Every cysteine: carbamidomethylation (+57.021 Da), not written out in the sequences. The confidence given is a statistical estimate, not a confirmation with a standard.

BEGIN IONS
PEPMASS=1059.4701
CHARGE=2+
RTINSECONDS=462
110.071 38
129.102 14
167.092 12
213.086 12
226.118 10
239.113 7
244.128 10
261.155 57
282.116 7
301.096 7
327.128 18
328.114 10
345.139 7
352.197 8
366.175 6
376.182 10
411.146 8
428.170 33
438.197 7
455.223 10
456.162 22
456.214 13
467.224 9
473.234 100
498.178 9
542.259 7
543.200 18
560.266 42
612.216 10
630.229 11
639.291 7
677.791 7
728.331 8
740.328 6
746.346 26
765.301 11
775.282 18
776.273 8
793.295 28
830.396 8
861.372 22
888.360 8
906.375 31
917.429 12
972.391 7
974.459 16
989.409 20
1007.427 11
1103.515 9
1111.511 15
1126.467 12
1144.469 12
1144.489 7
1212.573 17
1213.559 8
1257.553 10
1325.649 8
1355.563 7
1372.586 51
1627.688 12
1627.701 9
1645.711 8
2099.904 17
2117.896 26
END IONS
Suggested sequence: CTGHSSYITHLDWSPDNK [near certain]
Modifications: only the fixed ones; Formula: C91H132N26O31S; Monoisotopic mass: 2116.9273 Da; Explained intensity: 80%; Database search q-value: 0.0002; Neutral mass: 2116.926 Da
Annotation:
110.071 immonium H
129.102 y1-H2O
213.086 int. PD
239.113 int. TH
244.128 y2-NH3
261.155 y2
301.096 b3-H2O
327.128 int. PDN
352.197 int. ITH
366.175 int. HLD
376.182 y3
428.170 a4
455.223 y4-H2O
456.162 b4
456.214 y4-NH3
467.224 int. THLD
473.234 y4
542.259 y5-H2O
543.200 b5
560.266 y5
612.216 b6-H2O
630.229 b6
677.791 b12-H2O(2+)
728.331 y6-H2O
746.346 y6
765.301 a7
775.282 b7-H2O
793.295 b7
861.372 y7
888.360 b8-H2O
906.375 b8
974.459 y8
989.409 b9-H2O
1007.427 b9
1111.511 y9
1126.467 b10-H2O
1144.489 b10
1212.573 y10
1257.553 b11
1325.649 y11
1372.586 b12
1627.701 b14-H2O
1645.711 b14

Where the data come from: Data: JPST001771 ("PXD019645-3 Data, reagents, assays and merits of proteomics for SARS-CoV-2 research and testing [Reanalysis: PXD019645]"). Recorded for this sample: material: cells. The proteins underwent trypsin digestion. The mass spectrometer was Orbitrap Fusion Lumos.